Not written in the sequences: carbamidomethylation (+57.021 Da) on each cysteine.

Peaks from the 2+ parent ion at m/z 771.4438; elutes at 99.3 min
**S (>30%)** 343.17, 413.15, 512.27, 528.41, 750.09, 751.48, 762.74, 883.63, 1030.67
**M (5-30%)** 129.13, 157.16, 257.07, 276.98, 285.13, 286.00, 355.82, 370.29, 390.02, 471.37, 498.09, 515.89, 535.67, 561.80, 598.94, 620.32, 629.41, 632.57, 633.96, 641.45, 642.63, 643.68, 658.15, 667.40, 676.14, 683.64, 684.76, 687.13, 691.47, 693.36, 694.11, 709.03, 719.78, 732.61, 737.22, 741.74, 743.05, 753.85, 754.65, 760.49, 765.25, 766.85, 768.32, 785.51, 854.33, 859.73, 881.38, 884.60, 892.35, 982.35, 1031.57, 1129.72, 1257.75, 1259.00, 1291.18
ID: [Carbamyl]-LQQVFEIIGKPAR
Probability: 45%
Also possible: [Carbamyl]-LQQVFELIGKPAR, probability 45%
The I/L forms fit the peaks equally well.
Ion assignments, taking the likeliest candidate: 1030.67 y9, 512.27 b4, 343.17 y3, 528.41 y5, 413.15 b3, 883.63 y8, 762.74 parent-H2O^2, 257.07 a2, 1129.72 y10, 641.45 y6 or b5-H2O, 1257.75 y11, 285.13 b2, 754.65 y7, 471.37 y4, 884.60 y8 iso1, 629.41 y11^2, 129.13 a1, 157.16 b1, 1031.57 y9 iso1, 515.89 y9^2

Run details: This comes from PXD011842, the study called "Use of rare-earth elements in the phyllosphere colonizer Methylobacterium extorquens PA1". The sample was sourced from Methylorubrum extorquens PA1. Sample conditions: strain: PA1; material: bacterial cells; setting: in planta (Arabidopsis thaliana phyllosphere). Proteins were digested with trypsin. These are HCD spectra acquired on Orbitrap Fusion. MS2 resolution: low (0.5 m/z tolerance).